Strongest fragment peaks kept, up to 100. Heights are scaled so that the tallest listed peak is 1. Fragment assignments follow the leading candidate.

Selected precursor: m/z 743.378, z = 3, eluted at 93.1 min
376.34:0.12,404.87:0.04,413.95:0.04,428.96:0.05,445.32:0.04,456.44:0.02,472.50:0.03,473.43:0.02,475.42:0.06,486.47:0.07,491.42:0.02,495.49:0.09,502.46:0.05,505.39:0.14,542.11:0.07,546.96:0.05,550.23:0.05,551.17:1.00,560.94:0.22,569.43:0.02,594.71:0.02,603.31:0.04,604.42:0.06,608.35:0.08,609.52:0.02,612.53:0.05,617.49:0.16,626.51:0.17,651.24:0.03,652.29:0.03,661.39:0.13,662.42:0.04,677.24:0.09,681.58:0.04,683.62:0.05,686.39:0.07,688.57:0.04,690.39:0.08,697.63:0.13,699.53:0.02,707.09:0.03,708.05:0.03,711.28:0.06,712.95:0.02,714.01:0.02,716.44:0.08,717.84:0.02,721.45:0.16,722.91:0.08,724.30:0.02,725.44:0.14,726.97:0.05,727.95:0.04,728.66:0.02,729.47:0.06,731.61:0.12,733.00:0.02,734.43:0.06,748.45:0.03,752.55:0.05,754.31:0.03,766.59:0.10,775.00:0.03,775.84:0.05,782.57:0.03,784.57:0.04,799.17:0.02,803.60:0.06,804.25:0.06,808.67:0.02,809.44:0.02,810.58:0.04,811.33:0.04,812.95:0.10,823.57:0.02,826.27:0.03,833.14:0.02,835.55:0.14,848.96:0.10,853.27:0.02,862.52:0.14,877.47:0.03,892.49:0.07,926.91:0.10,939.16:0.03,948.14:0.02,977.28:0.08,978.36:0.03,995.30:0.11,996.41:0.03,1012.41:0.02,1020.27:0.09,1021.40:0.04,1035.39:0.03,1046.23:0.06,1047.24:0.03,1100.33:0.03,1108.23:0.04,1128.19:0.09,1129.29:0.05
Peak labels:
- y1, 376.34
- y2, 505.39
- y3, 604.42
- y4, 661.39
- y5, 748.45
- y6, 835.55
- b2, 491.42
- b4, 725.44
- b6^2+, 495.49
- b7^2+, 560.94
- b8^2+, 617.49
- b9^2+, 697.63
- b12^2+, 812.95
- b13^2+, 862.52
- b8-H2O^2+, 608.35
- b14^2+ or y14^2+, 926.91
- y4 M+1, 662.42
Plausible peptides:
* (+229.16)-FNPHTYMIC(+57.02)SSGVEK(+229.16): very high
PTMs: a TMT 6/10/11-plex tag on the N-terminus, carbamidomethylation on C9 and a TMT 6/10/11-plex tag on K15; Molecular formula: C93[13C]8H156N22[15N]2O28S2; Monoisotopic mass: 2227.1171 Da; Backbone bonds with an ion: 11 of 14; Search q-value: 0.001; From protein: DDB1- and CUL4-associated factor 5 (DCAF5, Q96JK2); Protein's organism: Homo sapiens; Order not fixed by the main ion series: F1-N2, P3-H4, T5-Y6

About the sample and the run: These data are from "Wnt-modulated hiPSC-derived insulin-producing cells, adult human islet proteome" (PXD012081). This one is from Homo sapiens. Sample conditions: run type: fraction series; material: hiPSC-derived pancreatic endocrine cells and adult pancreatic islets (mixed in TMT pool); extract: basic pH reversed-phase peptide fraction. Digestion protease: trypsin. Fragment spectra were generated by CID and measured on Orbitrap Fusion. MS2 resolution: low (0.5 m/z tolerance).